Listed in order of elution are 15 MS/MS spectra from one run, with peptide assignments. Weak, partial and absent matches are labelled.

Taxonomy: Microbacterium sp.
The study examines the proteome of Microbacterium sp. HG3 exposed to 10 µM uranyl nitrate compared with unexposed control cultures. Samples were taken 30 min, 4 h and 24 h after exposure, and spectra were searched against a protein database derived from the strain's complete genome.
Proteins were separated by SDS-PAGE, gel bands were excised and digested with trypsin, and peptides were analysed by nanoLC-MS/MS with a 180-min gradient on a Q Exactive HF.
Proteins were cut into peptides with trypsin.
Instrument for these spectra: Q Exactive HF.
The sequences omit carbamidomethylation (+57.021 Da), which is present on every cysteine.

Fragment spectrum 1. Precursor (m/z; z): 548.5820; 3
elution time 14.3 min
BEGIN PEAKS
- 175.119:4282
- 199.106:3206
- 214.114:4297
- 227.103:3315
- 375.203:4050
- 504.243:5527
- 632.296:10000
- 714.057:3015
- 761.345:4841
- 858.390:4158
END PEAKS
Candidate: SPFHSETPEQEAER
How sure: high
Runners-up: -
Stretches of unproven order: S1-T7, A12-E13
Ions assigned: 175.119 = y1; 227.103 = int(PE); 375.203 = y3; 504.243 = y4; 632.296 = y5; 761.345 = y6; 858.390 = y7

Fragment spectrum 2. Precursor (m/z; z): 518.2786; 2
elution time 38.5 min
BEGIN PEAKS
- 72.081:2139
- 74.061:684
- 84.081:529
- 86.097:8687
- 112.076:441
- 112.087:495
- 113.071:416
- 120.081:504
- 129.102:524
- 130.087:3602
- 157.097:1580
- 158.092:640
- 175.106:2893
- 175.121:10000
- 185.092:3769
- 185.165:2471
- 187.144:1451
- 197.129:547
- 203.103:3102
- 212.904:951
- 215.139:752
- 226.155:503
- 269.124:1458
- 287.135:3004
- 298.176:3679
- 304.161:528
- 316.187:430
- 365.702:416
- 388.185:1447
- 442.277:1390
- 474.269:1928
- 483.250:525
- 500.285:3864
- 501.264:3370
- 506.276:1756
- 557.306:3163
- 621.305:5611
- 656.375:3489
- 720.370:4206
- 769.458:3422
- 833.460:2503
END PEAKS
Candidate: TTLVDAM[Oxidation]LR
How sure: very high
Runners-up: -
Stretches of unproven order: A6-L8
Ions assigned: 72.081 = imm V; 74.061 = a1; 86.097 = imm L/I; 112.087 = imm R-NH3; 158.092 = y1-NH3; 175.106 = a2; 175.121 = y1; 185.092 = b2-H2O; 187.144 = int(TL-CO); 197.129 = int(TL-H2O); 203.103 = b2; 215.139 = int(TL); 298.176 = b3-H2O; 316.187 = b3; 442.277 = y4-CH4SO; 506.276 = y4; 557.306 = y5-CH4SO; 621.305 = y5; 656.375 = y6-CH4SO; 720.370 = y6; 769.458 = y7-CH4SO; 833.460 = y7

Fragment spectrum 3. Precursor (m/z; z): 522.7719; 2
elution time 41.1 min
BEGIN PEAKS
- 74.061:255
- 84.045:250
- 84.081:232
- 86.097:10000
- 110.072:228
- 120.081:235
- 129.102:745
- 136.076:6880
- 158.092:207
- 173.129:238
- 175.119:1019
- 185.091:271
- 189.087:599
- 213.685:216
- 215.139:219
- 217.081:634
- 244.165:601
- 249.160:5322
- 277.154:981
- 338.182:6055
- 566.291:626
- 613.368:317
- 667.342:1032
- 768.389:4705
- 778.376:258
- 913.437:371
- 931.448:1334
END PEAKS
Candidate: IYTTLDYR
How sure: very high
Runners-up: -
Stretches of unproven order: L5-D6
Ions assigned: 74.061 = imm T; 86.097 = imm L/I; 136.076 = imm Y; 158.092 = y1-NH3; 175.119 = y1; 215.139 = int(TL); 249.160 = a2; 277.154 = b2; 338.182 = y2; 566.291 = y4; 667.342 = y5; 768.389 = y6; 913.437 = y7-H2O; 931.448 = y7

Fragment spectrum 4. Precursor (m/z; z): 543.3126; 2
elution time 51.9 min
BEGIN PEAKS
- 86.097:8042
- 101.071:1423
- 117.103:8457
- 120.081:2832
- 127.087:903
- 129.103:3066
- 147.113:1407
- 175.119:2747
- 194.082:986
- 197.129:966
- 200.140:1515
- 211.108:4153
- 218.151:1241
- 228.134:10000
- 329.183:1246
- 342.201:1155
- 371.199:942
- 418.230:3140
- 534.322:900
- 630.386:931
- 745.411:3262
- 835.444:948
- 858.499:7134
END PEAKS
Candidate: VQLDLVAEAK
How sure: very high
Runners-up: -
Stretches of unproven order: V1-Q2, L5-V6, A7-E8
Ions assigned: 86.097 = imm L/I; 101.071 = imm Q; 129.103 = y1-H2O; 147.113 = y1; 200.140 = a2; 211.108 = b2-NH3; 218.151 = y2; 228.134 = b2; 329.183 = y3-H2O; 342.201 = int(LDL); 418.230 = y4; 630.386 = y6; 745.411 = y7; 858.499 = y8

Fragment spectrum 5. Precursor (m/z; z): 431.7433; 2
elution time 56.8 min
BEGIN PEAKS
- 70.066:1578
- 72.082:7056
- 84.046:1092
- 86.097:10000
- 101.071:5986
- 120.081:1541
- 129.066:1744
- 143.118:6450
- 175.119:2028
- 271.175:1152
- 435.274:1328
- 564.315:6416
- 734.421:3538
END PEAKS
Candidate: GAGIELFR
How sure: very high
Runners-up: -
Stretches of unproven order: G1-A2, G3-I4, L6-F7
Ions assigned: 84.046 = imm E-H2O; 86.097 = imm L/I; 101.071 = a2; 120.081 = imm F; 129.066 = b2; 175.119 = y1; 435.274 = y3; 564.315 = y4; 734.421 = y6

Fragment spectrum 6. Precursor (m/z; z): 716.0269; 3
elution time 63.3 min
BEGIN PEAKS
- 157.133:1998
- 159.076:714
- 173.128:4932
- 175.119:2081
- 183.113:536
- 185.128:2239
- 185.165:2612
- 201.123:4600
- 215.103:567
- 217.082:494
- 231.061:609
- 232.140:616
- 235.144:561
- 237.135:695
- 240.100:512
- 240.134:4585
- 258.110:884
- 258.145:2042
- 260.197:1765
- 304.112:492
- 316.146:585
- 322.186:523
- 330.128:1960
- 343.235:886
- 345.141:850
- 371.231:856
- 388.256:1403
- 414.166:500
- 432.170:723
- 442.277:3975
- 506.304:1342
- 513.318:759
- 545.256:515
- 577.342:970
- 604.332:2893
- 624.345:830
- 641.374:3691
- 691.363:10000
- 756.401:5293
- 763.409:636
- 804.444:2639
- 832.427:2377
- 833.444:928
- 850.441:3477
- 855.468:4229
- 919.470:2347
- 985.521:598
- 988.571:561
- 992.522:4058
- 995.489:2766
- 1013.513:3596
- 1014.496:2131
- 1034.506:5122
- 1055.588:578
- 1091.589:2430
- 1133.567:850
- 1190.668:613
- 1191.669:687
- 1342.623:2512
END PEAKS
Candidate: IAALHAGESYVDDISSEQLK
How sure: very high
Runners-up: -
Stretches of unproven order: I1-A2, A3-H5, G7-E8, S16-E17, L19-K20
Ions assigned: 157.133 = a2; 185.128 = b2; 215.103 = int(VD); 217.082 = int(ES); 231.061 = int(DD); 240.100 = int(EQ-H2O); 258.110 = int(EQ); 260.197 = y2; 304.112 = int(SSE); 322.186 = int(ALH); 330.128 = int(VDD); 345.141 = int(SEQ); 371.231 = y3-NH3; 388.256 = y3; 432.170 = int(SSEQ); 506.304 = b5; 577.342 = b6; 604.332 = y5; 691.363 = y6; 763.409 = b8; 804.444 = y7; 832.427 = b9-H2O; 850.441 = b9; 919.470 = y8; 995.489 = b10-H2O; 1013.513 = b10; 1034.506 = y9; 1133.567 = y10; 1342.623 = b13
Probable co-eluting peptide: VTGLDNLDKVVHVDQAPIGR [z=3] - 175.119 = y1; 201.123 = b2; 232.140 = y2; 258.145 = b3; 442.277 = y4; 513.318 = y5; 641.374 = y6; 756.401 = y7; 855.468 = y8; 992.522 = y9; 1091.589 = y10; 1190.668 = y11

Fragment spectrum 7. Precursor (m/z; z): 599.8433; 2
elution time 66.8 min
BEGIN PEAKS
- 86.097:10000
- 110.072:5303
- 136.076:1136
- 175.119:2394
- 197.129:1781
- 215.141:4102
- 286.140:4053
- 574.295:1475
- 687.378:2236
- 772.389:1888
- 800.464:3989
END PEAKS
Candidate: GDLLLLNTSPR
How sure: very high
Runners-up: -
Stretches of unproven order: G1-L3, N7-P10
Ions assigned: 86.097 = imm L/I; 175.119 = y1; 286.140 = b3; 574.295 = y5; 687.378 = y6; 800.464 = y7

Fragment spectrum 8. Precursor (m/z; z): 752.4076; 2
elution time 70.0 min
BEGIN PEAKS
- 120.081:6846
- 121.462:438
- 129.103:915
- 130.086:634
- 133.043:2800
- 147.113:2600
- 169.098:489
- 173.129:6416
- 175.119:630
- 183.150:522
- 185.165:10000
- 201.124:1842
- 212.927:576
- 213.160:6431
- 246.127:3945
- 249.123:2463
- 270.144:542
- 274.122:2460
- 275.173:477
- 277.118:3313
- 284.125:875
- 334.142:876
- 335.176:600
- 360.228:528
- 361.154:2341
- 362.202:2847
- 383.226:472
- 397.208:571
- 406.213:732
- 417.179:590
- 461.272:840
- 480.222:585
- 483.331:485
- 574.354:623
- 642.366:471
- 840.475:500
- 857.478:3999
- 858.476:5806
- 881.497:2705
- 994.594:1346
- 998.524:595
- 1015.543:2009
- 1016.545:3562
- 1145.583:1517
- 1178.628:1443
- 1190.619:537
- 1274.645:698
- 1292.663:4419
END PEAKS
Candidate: IVFEGTPADLVSQK
How sure: very high
Runners-up: -
Stretches of unproven order: I1-V2, G5-T6, P7-D9
Ions assigned: 120.081 = imm F; 129.103 = y1-H2O; 130.086 = y1-NH3; 147.113 = y1; 169.098 = int(PA); 185.165 = a2; 213.160 = b2; 249.123 = int(FE-CO); 270.144 = int(TPA); 275.173 = y2; 277.118 = int(FE); 284.125 = int(PAD); 334.142 = int(FEG); 360.228 = b3; 362.202 = y3; 397.208 = int(PADL); 461.272 = y4; 574.354 = y5; 857.478 = y8; 998.524 = y10-NH3; 1015.543 = y10
Probable co-eluting peptide: TVCLIPSSAHGTNAASAVLAGMK [z=3] - 201.124 = b2; 335.176 = y3; 361.154 = b3; 406.213 = y4; 1190.619 = y13

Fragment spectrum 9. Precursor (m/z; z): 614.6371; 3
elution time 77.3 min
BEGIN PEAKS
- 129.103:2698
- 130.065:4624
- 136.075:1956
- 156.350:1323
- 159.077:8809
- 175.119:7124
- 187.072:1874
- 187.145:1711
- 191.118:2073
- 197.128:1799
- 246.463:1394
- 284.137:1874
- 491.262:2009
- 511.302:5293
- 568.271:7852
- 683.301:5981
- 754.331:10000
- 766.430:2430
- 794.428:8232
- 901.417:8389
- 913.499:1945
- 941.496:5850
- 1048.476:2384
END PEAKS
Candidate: GVRPTPWFFADYTER
How sure: very high
Runners-up: -
Stretches of unproven order: G1-T5, P6-W7, Y12-E14
Ions assigned: 129.103 = a2; 136.075 = imm Y; 159.077 = int(AD-CO); 175.119 = y1; 187.072 = int(AD); 284.137 = int(PW); 511.302 = b5; 568.271 = y4; 683.301 = y5; 754.331 = y6; 766.430 = a7; 794.428 = b7; 901.417 = y7; 913.499 = a8; 941.496 = b8; 1048.476 = y8

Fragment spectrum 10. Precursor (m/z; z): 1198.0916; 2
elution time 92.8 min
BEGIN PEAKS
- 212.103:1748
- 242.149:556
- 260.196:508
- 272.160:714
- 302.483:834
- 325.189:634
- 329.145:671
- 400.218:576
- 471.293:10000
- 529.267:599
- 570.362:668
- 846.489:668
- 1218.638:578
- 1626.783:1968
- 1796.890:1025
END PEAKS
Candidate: SALQEAGIDYESADVEFVPNLK
How sure: high
Runners-up: -
Stretches of unproven order: S1-L3, A6-E11, S12-F17, P19-N20, L21-K22
Ions assigned: 212.103 = int(PN); 242.149 = int(LQ); 260.196 = y2; 272.160 = b3; 325.189 = int(PNL); 329.145 = int(QEA); 400.218 = b4; 471.293 = y4; 529.267 = b5; 570.362 = y5; 1218.638 = y11

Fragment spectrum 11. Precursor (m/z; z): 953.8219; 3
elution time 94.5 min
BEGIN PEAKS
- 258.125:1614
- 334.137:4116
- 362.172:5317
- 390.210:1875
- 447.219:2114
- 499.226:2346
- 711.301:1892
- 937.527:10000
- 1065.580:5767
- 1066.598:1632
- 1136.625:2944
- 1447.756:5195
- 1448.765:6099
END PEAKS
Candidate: VDFALDGPVPWTNPDVAGAPTVHLGGTR
How sure: low
Runners-up: -
Ions assigned: 362.172 = b3; 390.210 = y4; 937.527 = y9; 1065.580 = y11; 1136.625 = y12; 1447.756 = y15; 1448.765 = y15 iso1

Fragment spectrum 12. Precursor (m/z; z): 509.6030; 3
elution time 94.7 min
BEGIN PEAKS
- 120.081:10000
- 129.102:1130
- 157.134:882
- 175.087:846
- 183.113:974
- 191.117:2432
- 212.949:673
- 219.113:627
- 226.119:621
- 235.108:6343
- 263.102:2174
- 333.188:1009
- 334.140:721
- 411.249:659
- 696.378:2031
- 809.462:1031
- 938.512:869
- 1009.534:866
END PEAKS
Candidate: DFAALAELGLDHVR
How sure: very high
Runners-up: -
Stretches of unproven order: D1-F2, A4-L5, G9-D11, H12-R14
Ions assigned: 120.081 = imm F; 191.117 = int(FA-CO); 219.113 = int(FA); 235.108 = a2; 263.102 = b2; 334.140 = b3; 411.249 = y3; 696.378 = y6; 809.462 = y7; 938.512 = y8; 1009.534 = y9

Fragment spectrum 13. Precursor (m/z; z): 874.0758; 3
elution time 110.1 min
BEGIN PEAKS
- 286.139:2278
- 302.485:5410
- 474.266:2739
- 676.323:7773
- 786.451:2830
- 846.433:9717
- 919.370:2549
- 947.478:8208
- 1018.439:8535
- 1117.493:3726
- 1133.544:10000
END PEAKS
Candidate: WSTHDYEVVADALDATGISDLADR
How sure: high
Runners-up: -
Stretches of unproven order: W1-E7, A10-L13, D14-A15, G17-I18, S19-D20, L21-R24
Ions assigned: 286.139 = int(VAD); 474.266 = y4; 676.323 = y6; 846.433 = y8; 919.370 = b7; 947.478 = y9; 1018.439 = b8; 1117.493 = b9; 1133.544 = y11

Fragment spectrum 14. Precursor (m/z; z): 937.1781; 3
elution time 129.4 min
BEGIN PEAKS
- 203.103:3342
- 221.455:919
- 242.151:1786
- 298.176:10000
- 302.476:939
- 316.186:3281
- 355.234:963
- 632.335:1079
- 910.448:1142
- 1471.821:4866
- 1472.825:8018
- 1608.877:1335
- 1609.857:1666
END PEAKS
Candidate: TTLLQLADTLMHPTAGTVTVLGETLGR
How sure: low
Runners-up: -
Ions assigned: 203.103 = b2; 242.151 = int(LQ); 298.176 = b3-H2O; 316.186 = b3; 355.234 = int(LLQ); 632.335 = y6; 1471.821 = y15; 1472.825 = y15 iso1; 1608.877 = y16

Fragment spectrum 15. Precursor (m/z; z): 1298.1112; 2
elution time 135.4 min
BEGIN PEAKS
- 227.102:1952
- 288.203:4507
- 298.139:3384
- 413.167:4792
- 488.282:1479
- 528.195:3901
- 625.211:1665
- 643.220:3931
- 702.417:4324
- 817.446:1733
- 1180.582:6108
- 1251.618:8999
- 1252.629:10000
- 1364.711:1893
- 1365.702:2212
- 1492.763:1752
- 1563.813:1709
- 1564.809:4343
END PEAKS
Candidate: ELPEADDDFAQIASEFDTIAELR
How sure: high
Runners-up: -
Stretches of unproven order: E1-F9, S14-F16, T18-I19, A20-E21, L22-R23
Ions assigned: 227.102 = int(PE); 288.203 = y2; 298.139 = int(PEA); 413.167 = int(PEAD); 488.282 = y4; 528.195 = int(PEADD); 643.220 = int(PEADDD); 702.417 = y6; 817.446 = y7; 1180.582 = y10; 1251.618 = y11; 1252.629 = y11 iso1; 1364.711 = y12; 1365.702 = y12 iso1; 1492.763 = y13; 1563.813 = y14